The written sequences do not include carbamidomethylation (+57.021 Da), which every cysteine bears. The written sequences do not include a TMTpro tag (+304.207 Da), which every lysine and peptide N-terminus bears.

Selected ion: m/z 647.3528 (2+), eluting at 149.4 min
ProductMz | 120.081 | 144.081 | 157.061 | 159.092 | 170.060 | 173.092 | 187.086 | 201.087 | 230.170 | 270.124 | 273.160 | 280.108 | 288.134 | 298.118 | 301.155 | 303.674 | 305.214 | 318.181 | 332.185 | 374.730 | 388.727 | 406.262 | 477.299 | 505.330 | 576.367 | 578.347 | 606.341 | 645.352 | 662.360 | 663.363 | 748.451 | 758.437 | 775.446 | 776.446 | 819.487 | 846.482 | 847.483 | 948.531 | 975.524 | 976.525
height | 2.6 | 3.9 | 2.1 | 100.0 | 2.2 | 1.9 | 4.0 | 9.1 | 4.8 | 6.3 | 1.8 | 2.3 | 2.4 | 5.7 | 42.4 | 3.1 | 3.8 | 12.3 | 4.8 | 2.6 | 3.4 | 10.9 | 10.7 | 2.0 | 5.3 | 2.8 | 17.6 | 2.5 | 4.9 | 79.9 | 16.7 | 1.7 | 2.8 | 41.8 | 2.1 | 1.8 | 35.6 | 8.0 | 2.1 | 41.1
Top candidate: TAEGIAEWL
Assignment confidence: 0.99
Mods: only the fixed ones | Elemental formula: C53[13C]7H93N11[15N]2O18 | Theoretical neutral mass: 1292.6937 Da | Explained intensity: 78% | Backbone bonds with an ion: 7 of 8 | Protein: Protein disulfide-isomerase A2 (Pdia2, D3Z6P0) | Observed mass: 1292.691 Da | Termini: one end was not made by the enzyme | Residues the ladder does not order: W8-L9
Assignments:
- 159.092: imm W
- 173.092: int AE-CO
- 201.087: int AE
- 305.214: cleaved tag
- 318.181: y_2
- 406.262: b_1
- 477.299: b_2
- 578.347: a_3
- 606.341: b_3
- 645.352: b_4-H2O
- 663.363: b_4
- 748.451: a_5
- 758.437: b_5-H2O
- 776.446: b_5
- 819.487: a_6
- 847.483: b_6
- 948.531: a_7
- 976.525: b_7

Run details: Derived from Mus musculus. Conditions of this sample: material: pancreas tissue; extract: phosphopeptide enrichment (Fe-NTA). The proteins were cleaved with trypsin. Spectra were recorded on Orbitrap Fusion Lumos using HCD fragmentation.